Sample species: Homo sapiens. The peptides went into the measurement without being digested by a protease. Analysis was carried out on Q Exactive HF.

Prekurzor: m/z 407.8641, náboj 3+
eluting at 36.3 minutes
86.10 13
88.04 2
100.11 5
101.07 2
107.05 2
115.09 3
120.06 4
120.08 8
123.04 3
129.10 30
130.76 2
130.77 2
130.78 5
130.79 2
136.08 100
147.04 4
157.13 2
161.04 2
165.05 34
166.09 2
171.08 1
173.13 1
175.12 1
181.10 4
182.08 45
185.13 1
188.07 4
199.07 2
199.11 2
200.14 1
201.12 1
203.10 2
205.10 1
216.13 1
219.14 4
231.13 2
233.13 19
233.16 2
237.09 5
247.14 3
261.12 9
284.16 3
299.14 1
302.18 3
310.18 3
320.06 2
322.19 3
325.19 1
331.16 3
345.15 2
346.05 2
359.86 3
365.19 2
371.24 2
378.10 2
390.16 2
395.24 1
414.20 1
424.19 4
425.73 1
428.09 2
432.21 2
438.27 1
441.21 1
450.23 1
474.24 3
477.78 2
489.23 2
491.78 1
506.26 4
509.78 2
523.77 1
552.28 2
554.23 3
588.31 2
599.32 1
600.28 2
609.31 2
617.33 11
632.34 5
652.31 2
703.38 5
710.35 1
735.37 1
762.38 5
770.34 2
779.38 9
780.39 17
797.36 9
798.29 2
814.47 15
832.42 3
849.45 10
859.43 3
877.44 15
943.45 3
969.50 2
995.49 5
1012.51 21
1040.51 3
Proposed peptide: KSDTGKPYYY (confidence 0.95)
Modified residues: none
Monoisotopic mass: 1220.5714 Da
Explained intensity: 41%
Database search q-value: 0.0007
Source protein: Pre-mRNA-processing factor 40 homolog B (PRPF40B, Q6NWY9)
Observed mass: 1220.570 Da
Peak identities:
| m/z | ion |
|---|---|
| 88.04 | Imm-D |
| 136.08 | Imm-Y |
| 166.09 | b3^2 |
| 182.08 | y1 |
| 199.11 | b2-NH3 |
| 216.13 | b2 |
| 331.16 | b3 |
| 345.15 | y2 |
| 414.20 | b4-H2O |
| 424.19 | internal PYY |
| 432.21 | b4 |
| 489.23 | b5 |
| 552.28 | internal KPYY |
| 599.32 | b6-H2O |
| 617.33 | b6 |
| 849.45 | a8 |
| 859.43 | b8-H2O |
| 877.44 | b8 |
| 1012.51 | a9 |
| 1040.51 | b9 |